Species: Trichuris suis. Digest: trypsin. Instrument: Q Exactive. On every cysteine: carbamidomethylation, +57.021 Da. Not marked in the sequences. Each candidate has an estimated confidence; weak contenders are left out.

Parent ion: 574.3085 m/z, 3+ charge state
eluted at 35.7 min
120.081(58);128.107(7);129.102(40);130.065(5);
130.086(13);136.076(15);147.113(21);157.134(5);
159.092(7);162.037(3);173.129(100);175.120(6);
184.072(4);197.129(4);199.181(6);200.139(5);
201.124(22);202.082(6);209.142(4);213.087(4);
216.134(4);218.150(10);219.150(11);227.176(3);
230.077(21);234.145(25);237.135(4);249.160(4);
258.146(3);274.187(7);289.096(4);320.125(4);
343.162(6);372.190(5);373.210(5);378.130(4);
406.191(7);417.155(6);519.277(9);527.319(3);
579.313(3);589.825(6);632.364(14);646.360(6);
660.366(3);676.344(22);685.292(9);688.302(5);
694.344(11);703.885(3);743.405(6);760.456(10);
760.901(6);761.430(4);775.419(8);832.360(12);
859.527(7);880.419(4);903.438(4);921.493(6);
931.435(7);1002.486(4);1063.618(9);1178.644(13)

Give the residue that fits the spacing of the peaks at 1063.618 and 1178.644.
The gap equals 115.026 and corresponds to aspartate (D), which has a residue mass of 115.027.

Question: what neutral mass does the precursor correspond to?
1719.904 Da, the result of (m/z minus 1.00728) times 3.

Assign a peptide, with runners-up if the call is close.
TVNDIDGFVKILGDSK
Estimated confidence: firm, 99%

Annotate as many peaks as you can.
120.081	imm. F
129.102	y1-H2O
130.086	y1-NH3
147.113	y1
173.129	a2
199.181	internal IL-CO
201.124	b2
202.082	internal ND-CO
216.134	y2-H2O
227.176	internal IL
230.077	internal ND
234.145	y2
320.125	internal DGF
343.162	internal NDI
406.191	y4
519.277	y5
589.825	y11(2+)
632.364	y6
646.360	y12(2+)
703.885	y13(2+)
760.456	y7
760.901	y14(2+)
859.527	y8
1063.618	y10
1178.644	y11

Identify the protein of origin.
Dihydrolipoyl dehydrogenase (M514_06698, A0A085NHL9), residues 441 to 456; number of other genes with the same peptide: 1.

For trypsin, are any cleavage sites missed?
1 found, after K10.

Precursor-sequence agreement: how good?
Against the calculated m/z of 574.3087, the error is -0.4 ppm.